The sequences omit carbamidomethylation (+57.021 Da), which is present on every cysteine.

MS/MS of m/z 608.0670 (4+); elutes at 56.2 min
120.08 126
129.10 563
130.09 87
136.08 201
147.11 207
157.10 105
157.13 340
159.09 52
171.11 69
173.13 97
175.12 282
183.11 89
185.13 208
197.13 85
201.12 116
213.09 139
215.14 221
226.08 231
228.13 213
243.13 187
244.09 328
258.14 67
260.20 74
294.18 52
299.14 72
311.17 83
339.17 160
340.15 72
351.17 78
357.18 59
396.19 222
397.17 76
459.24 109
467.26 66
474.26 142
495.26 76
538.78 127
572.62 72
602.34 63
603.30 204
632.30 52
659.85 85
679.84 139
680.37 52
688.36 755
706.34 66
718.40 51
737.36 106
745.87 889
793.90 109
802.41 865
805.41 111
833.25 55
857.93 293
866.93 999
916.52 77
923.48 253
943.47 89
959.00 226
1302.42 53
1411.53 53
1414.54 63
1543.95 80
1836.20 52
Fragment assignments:
129.10,internal GV-CO
157.10,internal GV
157.13,internal AL-CO
171.11,internal LG
173.13,internal LS-CO
175.12,y1
183.11,internal LS-H2O
185.13,internal AL
201.12,internal LS
215.14,internal LE-CO
226.08,b2-H2O
228.13,internal NL
243.13,internal LE
244.09,b2
258.14,internal EK
339.17,b3-H2O
340.15,b3-NH3
357.18,b3
396.19,b4-H2O
397.17,b4-NH3
459.24,y11(3+)
474.26,y7(2+)
495.26,b5-H2O
538.78,y8(2+)
603.30,y9(2+)
659.85,y10(2+)
679.84,y11-NH3(2+)
688.36,y11(2+)
706.34,y5
737.36,y12-NH3(2+)
745.87,y12(2+)
793.90,y13-NH3(2+)
802.41,y13(2+)
857.93,y14-H2O(2+)
866.93,y14(2+)
923.48,y15(2+)
959.00,y16(2+)
First choice: ENLGVALEIDGLEEKLSQCRR
Estimated confidence: very high, 99%
Calculated mass: 2428.2380 Da | Cleavages seen: 14 of 20 | From protein: Coiled-coil domain-containing protein 167 (CCDC167, Q9P0B6) | Protein positions: 7-27 | Protein's organism: Homo sapiens | Order not fixed by the main ion series: E1-N2, G4-V5, K15-L16, S17-R20

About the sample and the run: The sample was prepared from Homo sapiens. The sample: clinical group: histologically normal; time: fetal; material: testis; extract: basic reversed-phase peptide fractionation; method: basic reversed-phase fractionation, LTQ Orbitrap Elite; fraction: 07. enzyme=trypsin. Fragmented using HCD.